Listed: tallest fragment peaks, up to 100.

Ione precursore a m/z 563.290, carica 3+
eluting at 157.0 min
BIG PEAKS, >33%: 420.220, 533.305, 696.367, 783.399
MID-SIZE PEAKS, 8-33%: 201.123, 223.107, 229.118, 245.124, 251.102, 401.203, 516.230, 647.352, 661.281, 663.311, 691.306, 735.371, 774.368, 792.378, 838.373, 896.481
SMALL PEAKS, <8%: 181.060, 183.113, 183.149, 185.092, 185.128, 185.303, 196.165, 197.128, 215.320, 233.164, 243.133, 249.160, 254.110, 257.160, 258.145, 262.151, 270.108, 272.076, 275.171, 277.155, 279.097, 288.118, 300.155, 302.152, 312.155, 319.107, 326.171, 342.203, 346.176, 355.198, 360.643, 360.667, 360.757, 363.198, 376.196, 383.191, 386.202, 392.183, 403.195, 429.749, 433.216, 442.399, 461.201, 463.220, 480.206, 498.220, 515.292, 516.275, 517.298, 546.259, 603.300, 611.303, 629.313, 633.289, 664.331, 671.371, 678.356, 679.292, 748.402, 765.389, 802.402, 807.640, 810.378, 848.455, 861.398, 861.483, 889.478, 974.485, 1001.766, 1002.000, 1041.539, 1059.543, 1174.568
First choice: IDTALDYLSYLGTSR (almost certain)
PTMs: none
Formula: C75H118N18O26
Theoretical neutral mass: 1686.8465 Da
Bond coverage: 11 of 14
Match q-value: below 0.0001
Protein's organism: Chlorobaculum tepidum
Neutral mass: 1686.848 Da
Residues whose order the peaks leave open: I1-D2, T3-A4, S14-R15
Fragment ions:
185.128	internal AL
201.123	a2+
223.107	internal SY-CO
229.118	b2+
245.124	y2-NH3+
249.160	internal YL-CO
251.102	internal SY
262.151	y2+
270.108	internal DTA-H2O
277.155	internal YL
279.097	internal DY
288.118	internal DTA
300.155	internal ALD
312.155	b3-H2O+
346.176	y3-NH3+
363.198	y3+
383.191	b4-H2O+
392.183	internal LDY
401.203	b4+
403.195	y4-NH3+
420.220	y4+
463.220	internal ALDY
515.292	y5-H2O+
516.275	y5-NH3+
533.305	y5+
611.303	b6-H2O+
629.313	b6+
678.356	y6-H2O+
696.367	y6+
765.389	y7-H2O+
774.368	b7-H2O+
783.399	y7+
792.378	b7+
896.481	y8+
974.485	b9-H2O+
1041.539	y9-H2O+
1059.543	y9+
1174.568	y10+
Likely interfering peptide: RFEEEFLAM[Oxidation]LEQK [z=3] - y2+ 275.171, b3+ 433.216, y4+ 517.298, y5+ 664.331, b5+ 691.306, y6+ 735.371, b6+ 838.373, y7+ 848.455

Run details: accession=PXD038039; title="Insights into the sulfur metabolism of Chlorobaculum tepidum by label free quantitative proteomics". In terms of species, the sample is from Chlorobaculum tepidum TLS. Recorded for this sample: material: whole cell lysate; time: 20 hours post incubation. Enzyme: trypsin. Fragmented by HCD.